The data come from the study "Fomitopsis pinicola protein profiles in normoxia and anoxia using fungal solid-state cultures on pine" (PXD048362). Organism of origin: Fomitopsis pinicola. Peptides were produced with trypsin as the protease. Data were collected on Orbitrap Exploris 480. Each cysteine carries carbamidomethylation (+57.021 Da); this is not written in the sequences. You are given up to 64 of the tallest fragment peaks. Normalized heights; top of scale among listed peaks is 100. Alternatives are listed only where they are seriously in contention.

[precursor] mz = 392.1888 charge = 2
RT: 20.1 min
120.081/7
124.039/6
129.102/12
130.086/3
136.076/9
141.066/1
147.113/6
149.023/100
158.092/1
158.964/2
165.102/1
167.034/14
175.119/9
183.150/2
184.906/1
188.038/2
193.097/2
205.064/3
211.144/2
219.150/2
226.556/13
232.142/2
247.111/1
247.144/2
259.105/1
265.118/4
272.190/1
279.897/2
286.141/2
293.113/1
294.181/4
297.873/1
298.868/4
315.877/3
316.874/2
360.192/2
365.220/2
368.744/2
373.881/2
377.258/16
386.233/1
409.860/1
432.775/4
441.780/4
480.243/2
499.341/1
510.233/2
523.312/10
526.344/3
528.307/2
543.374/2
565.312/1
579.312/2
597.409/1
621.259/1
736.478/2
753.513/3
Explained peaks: 120.081 = F immonium; 129.102 = y1-H2O; 130.086 = y1-NH3; 141.066 = b2-CH4SO; 147.113 = y1; 205.064 = b2; 294.181 = y2; 360.192 = parent-CH4SO++; 365.220 = y3; 480.243 = y4; 579.312 = y5
Ranking:
  GM(+15.99)VDAFK 0.90
Mods: oxidation on M2; Chemical formula: C34H54N8O11S; Monoisotopic mass: 782.3633 Da; Error: -0.3 ppm; Matched intensity: 15%; Protein match: Mitochondrial carrier (FOMPIDRAFT_1036649, S8FH32); Protein positions: 251-257; Neutral mass: 782.363 Da; Residues the ladder does not order: G1-M2